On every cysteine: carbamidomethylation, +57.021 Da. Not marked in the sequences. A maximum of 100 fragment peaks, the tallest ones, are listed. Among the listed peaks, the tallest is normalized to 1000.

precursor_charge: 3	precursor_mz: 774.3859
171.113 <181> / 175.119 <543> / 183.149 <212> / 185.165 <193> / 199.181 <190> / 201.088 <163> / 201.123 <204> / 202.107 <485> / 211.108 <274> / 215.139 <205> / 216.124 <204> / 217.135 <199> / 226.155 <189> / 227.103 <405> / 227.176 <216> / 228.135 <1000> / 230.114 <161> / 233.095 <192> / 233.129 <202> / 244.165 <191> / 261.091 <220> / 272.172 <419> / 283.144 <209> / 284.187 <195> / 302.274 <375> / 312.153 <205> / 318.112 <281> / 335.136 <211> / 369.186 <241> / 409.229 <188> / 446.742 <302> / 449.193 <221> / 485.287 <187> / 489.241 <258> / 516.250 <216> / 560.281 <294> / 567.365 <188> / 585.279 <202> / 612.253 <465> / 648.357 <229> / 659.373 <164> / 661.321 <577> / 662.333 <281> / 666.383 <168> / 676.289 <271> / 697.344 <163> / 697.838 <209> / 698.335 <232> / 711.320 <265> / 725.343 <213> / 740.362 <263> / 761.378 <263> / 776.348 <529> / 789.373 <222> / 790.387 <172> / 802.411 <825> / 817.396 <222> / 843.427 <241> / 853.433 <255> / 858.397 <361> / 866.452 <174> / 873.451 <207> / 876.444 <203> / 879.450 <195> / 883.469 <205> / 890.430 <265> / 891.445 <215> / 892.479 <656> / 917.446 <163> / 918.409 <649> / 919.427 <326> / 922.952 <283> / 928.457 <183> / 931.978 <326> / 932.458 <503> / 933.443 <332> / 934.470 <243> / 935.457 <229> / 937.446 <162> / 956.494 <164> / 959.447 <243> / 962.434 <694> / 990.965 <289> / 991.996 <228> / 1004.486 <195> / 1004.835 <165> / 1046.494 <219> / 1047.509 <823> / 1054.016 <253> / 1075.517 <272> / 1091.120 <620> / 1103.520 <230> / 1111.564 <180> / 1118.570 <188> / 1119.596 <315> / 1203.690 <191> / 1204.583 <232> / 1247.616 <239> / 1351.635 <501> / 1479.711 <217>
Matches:
#1 VQLDDATVKFEIWDTAGQER, 0.99
Mods: none; Theoretical neutral mass: 2320.1335 Da; Mass error: +1.0 ppm; Matched intensity: 26%; Bonds covered: 13 of 19; From protein: Rab5, RAB family GTPase (Rab5, D7FJC7); Precursor neutral mass: 2320.136 Da
Peak identities:
y(1)	175.119
b(2)-NH3	211.108
b(2)	228.135
internal-TAG	230.114
y(4)	489.241
y(5)	560.281
y(6)	661.321
b(7)-H2O	725.343
y(12)++	740.362
y(7)	776.348
y(16)++	933.443
y(8)	962.434
y(17)++	990.965
y(18)++	1047.509
y(9)	1075.517
y(10)	1204.583
y(11)	1351.635
y(12)	1479.711

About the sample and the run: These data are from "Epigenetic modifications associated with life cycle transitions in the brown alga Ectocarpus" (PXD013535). Sample organism: Ectocarpus siliculosus. Recorded for this sample: strain: Ec32; material: histones from isolated nuclei; extract: acid-extracted histones, SDS-PAGE gel band, protease digest. Digestion of the proteins employed trypsin. Instrument: Q Exactive HF-X, HCD.